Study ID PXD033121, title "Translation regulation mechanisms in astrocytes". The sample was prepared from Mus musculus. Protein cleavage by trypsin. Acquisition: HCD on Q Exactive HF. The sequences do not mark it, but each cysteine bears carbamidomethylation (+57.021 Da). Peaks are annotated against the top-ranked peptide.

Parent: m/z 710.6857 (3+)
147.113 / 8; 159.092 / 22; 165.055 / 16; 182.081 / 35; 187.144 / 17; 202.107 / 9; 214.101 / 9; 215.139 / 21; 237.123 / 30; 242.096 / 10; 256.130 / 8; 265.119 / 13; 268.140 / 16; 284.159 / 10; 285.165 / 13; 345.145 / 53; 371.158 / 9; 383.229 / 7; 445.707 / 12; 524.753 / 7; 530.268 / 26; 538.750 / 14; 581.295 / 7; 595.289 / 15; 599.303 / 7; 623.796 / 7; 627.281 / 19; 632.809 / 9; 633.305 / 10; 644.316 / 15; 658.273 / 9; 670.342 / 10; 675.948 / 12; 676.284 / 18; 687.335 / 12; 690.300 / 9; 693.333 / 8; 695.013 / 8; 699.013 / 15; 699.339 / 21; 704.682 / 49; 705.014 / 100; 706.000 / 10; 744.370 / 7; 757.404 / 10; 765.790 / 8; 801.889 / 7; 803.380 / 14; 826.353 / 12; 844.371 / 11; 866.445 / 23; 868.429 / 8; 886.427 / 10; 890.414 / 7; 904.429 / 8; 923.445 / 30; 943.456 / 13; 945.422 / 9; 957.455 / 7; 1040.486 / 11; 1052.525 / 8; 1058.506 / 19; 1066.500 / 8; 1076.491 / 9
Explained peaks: no assignments
Call: unassigned
Measured neutral mass: 2129.035 Da